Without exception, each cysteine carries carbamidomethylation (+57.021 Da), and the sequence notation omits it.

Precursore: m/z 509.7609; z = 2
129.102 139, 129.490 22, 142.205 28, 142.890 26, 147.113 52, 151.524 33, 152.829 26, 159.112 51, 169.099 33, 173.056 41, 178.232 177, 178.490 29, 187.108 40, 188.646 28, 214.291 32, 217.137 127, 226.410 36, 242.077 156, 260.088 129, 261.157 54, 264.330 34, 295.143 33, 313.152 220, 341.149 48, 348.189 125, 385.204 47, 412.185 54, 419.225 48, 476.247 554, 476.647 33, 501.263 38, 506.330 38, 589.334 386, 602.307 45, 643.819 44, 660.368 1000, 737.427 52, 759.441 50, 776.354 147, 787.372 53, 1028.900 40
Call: GDSVAIGASGGK - very high, 99%
Formula: C41H71N13O17; Theoretical neutral mass: 1017.5091 Da; Precursor mass error: -1.8 ppm; Observed mass: 1017.507 Da; Residues whose order the peaks leave open: G1-D2
Matched peaks:
mz,ion
129.10,y1-H2O
147.11,y1
173.06,b2
187.11,y2-NH3
242.08,b3-H2O
260.09,b3
261.16,y3
341.15,b4-H2O
348.19,y4
412.19,b5-H2O
419.23,y5
476.25,y6
589.33,y7
660.37,y8
759.44,y9

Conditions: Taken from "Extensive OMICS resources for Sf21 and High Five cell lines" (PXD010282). Organisms in this study: Spodoptera frugiperda and Trichoplusia ni. Recorded for this sample: strain: High Five; material: cells; extract: tryptic peptides, high pH reversed-phase prefractionated; method: MaxQuant Andromeda peak list, HCD FTMS. The sample was digested using trypsin. Multiply charged fragments may be listed at their singly charged m/z, since the data were charge-deconvoluted.